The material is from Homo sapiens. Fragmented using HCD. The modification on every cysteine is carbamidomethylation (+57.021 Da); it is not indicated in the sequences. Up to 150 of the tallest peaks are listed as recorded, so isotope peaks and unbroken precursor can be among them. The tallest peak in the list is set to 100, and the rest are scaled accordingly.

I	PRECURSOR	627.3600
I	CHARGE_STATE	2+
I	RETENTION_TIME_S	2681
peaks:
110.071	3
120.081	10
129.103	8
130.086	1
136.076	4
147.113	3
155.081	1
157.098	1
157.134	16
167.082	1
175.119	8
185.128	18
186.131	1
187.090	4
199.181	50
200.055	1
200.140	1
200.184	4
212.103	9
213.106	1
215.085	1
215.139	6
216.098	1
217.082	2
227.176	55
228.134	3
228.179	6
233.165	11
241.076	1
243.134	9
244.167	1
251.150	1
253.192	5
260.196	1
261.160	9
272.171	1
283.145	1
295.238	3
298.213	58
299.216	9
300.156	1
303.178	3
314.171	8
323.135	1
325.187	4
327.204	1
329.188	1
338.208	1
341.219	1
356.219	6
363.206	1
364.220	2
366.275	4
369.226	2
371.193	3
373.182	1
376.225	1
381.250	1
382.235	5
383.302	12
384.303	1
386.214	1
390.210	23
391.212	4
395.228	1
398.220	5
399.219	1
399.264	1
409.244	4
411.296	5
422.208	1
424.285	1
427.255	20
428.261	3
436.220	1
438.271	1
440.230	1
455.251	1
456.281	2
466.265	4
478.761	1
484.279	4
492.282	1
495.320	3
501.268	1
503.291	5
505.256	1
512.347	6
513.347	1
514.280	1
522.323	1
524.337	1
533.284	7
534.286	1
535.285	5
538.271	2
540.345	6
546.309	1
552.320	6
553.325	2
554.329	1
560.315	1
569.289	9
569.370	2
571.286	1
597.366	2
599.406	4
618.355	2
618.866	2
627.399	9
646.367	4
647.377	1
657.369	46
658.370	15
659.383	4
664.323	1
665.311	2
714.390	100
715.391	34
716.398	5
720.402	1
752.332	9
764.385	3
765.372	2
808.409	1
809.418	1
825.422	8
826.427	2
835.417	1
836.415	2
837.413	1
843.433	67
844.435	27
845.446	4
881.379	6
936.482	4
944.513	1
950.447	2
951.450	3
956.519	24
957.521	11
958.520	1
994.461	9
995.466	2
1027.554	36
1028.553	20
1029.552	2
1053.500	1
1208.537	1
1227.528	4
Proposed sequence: LLALEGPGLSQR (prob. 0.90)
Mods: none
Precursor error: -6.8 ppm
Bond coverage: 10 of 11
Species: Homo sapiens
Precursor neutral mass: 1252.705 Da
Stretches of unproven order: none
Assigned peaks:
internal GP: 155.081
internal LA-CO: 157.134
y1: 175.119
internal LA: 185.128
internal LA 13C: 186.131
a2: 199.181
a2 13C: 200.184
internal GPG: 212.103
internal GPG 13C: 213.106
internal LE-CO: 215.139
internal SQ: 216.098
b2: 227.176
b2 13C: 228.179
internal LE: 243.134
b3: 298.213
b3 13C: 299.216
internal LEG: 300.156
y2: 303.178
internal ALE: 314.171
internal GPGL: 325.187
y6^2: 329.188
internal ALEG: 371.193
y3-NH3: 373.182
a4: 383.302
a4 13C: 384.303
y3: 390.210
y3 13C: 391.212
b4: 411.296
internal LALE: 427.255
internal LALE 13C: 428.261
y9^2: 478.761
y4: 503.291
a5: 512.347
a5 13C: 513.347
y10^2: 514.280
b5: 540.345
y5: 560.315
a6: 569.370
b6: 597.366
precursor-H2O^2: 618.355
y6: 657.369
y6 13C: 658.370
y7: 714.390
y7 13C: 715.391
y7 13C2: 716.398
y8-H2O: 825.422
y8-H2O 13C: 826.427
y8: 843.433
y8 13C: 844.435
y8 13C2: 845.446
y9: 956.519
y9 13C: 957.521
y9 13C2: 958.520
y10: 1027.554
y10 13C: 1028.553
y10 13C2: 1029.552